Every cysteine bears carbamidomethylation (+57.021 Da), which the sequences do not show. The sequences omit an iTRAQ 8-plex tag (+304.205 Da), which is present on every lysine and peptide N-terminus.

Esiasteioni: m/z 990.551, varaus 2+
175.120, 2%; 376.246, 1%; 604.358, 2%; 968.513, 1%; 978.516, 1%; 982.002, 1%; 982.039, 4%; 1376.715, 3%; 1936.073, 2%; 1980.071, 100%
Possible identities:
- ALDIERPTYTNLNR, probability 90%
Modifications: only the fixed ones
Elemental formula: C79[13C]7H142N25[15N]O27
Cleavages seen: 4 of 13
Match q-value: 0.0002
Taxon: Arachis hypogaea
Neutral mass: 1979.087 Da
Residues whose order the peaks leave open: L2-D3, I4-R6, P7-N13
Labelled peaks:
175.120, 2% <y1>; 376.246, 1% <b1>; 604.358, 2% <b3>; 968.513, 1% <n/a>; 978.516, 1% <y8>; 982.002, 1% <n/a>; 982.039, 4% <parent-NH3^2>; 1376.715, 3% <y11>; 1936.073, 2% <n/a>; 1980.071, 100% <parent>

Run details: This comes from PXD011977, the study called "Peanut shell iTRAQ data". Sample organism: Arachis hypogaea. Digestion enzyme: trypsin. What were the spectra measured on? TripleTOF 5600.